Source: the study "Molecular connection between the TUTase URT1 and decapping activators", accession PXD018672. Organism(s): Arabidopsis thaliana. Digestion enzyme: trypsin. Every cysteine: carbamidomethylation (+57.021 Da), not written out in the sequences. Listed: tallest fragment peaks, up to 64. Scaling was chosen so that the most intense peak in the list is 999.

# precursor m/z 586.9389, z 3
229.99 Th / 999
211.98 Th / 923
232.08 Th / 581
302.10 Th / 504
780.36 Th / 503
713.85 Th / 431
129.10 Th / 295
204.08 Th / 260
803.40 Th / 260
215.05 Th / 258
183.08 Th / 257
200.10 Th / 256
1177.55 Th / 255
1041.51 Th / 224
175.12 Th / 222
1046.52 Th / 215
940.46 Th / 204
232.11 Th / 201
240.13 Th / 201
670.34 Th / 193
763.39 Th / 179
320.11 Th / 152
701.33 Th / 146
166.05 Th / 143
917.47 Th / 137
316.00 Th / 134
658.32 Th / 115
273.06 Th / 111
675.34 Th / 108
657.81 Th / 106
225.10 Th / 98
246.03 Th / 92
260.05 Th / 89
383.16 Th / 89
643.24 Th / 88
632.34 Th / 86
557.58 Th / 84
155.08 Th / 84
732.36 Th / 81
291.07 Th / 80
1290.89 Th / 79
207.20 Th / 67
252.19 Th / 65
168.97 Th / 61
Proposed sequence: AQSASHMELENEKER
Confidence in the match: high, 99%
Modified residues: none | Molecular formula: C70H115N23O28S | Theoretical neutral mass: 1757.8003 Da | Mass error: -3.1 ppm | Share of listed intensity explained: 24% | Order taken from the database: A1-Q2, S3-A4, L9-E10, N11-E14
Ion assignments:
| m/z | ion |
|---|---|
| 780.36 | y_13(2+) |
| 183.08 | b_2-NH3 |
| 200.10 | b_2 |
| 1177.55 | y_9 |
| 175.12 | y_1 |
| 1046.52 | y_8 |
| 701.33 | y_11(2+) |
| 917.47 | y_7 |
| 658.32 | y_5-NH3 |
| 675.34 | y_5 |
| 657.81 | y_10(2+) |